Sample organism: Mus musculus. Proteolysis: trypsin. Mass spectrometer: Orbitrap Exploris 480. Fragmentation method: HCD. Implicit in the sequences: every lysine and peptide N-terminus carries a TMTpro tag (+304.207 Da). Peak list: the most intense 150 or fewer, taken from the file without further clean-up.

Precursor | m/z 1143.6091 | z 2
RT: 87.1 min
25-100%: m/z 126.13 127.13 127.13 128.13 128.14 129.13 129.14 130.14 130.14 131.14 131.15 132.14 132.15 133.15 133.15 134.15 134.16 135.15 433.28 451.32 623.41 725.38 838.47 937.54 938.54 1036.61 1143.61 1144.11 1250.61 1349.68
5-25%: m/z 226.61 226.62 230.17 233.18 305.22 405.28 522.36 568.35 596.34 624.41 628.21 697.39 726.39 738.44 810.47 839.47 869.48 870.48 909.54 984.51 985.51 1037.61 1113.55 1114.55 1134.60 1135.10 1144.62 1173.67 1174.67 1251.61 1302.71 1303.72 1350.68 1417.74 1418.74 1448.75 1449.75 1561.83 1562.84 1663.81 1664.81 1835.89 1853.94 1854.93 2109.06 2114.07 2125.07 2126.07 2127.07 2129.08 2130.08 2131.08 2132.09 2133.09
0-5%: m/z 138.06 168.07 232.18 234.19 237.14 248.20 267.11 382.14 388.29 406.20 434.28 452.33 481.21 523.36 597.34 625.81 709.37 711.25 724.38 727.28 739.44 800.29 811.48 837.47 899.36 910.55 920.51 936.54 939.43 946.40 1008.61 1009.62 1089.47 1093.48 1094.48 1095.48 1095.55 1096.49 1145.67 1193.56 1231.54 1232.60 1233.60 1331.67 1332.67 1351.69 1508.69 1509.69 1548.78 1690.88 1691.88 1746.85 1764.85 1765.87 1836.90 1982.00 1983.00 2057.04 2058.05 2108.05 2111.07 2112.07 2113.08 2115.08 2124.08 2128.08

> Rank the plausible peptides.
QYELVVHEDMDTAK, very high

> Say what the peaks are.
- 126.13: tag reporter
- 127.13: tag reporter
- 127.13: tag reporter
- 128.13: tag reporter
- 128.14: tag reporter
- 129.13: tag reporter
- 129.14: tag reporter
- 130.14: tag reporter
- 130.14: tag reporter
- 131.14: tag reporter
- 131.15: tag reporter
- 132.14: tag reporter
- 132.15: tag reporter
- 133.15: tag reporter
- 133.15: tag reporter
- 134.15: tag reporter
- 134.16: tag reporter
- 135.15: tag reporter
- 237.14: internal-VH
- 267.11: internal-HE
- 305.22: whole tag
- 382.14: internal-HED
- 405.28: a1
- 406.20: internal-YEL
- 433.28: b1
- 434.28: b1 13C
- 451.32: y1
- 452.33: y1 13C
- 481.21: internal-VHED
- 522.36: y2
- 523.36: y2 13C
- 568.35: a2
- 596.34: b2
- 597.34: b2 13C
- 623.41: y3
- 624.41: y3 13C
- 625.81: y8++
- 697.39: a3
- 709.37: b9++
- 725.38: b3
- 726.39: b3 13C
- 738.44: y4
- 739.44: y4 13C
- 810.47: a4
- 811.48: a4 13C
- 838.47: b4
- 839.47: b4 13C
- 869.48: y5
- 870.48: y5 13C
- 909.54: a5
- 910.55: a5 13C
- 920.51: b5-NH3
- 937.54: b5
- 938.54: b5 13C
- 984.51: y6
- 985.51: y6 13C
- 1008.61: a6
- 1009.62: a6 13C
- 1036.61: b6
- 1037.61: b6 13C
- 1113.55: y7
- 1114.55: y7 13C
- 1134.60: parent-H2O++
- 1135.10: parent-H2O++ 13C
- 1143.61: parent++
- 1144.11: parent++ 13C
- 1144.62: parent++ 13C2
- 1145.67: a7
- 1173.67: b7
- 1174.67: b7 13C
- 1232.60: y8-H2O
- 1233.60: y8-H2O 13C
- 1250.61: y8
- 1251.61: y8 13C
- 1302.71: b8
- 1303.72: b8 13C
- 1331.67: y9-H2O
- 1332.67: y9-H2O 13C
- 1349.68: y9
- 1350.68: y9 13C
- 1351.69: y9 13C2
- 1417.74: b9
- 1418.74: b9 13C
- 1448.75: y10
- 1449.75: y10 13C
- 1548.78: b10
- 1561.83: y11
- 1562.84: y11 13C
- 1663.81: b11
- 1664.81: b11 13C
- 1690.88: y12
- 1691.88: y12 13C
- 1746.85: b12-H2O
- 1764.85: b12
- 1765.87: b12 13C
- 1835.89: b13
- 1836.90: b13 13C
- 1853.94: y13
- 1854.93: y13 13C

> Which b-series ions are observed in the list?
b1, b2, b3, b4, b5, b6, b7, b8, b9, b10, b11, b12 and b13.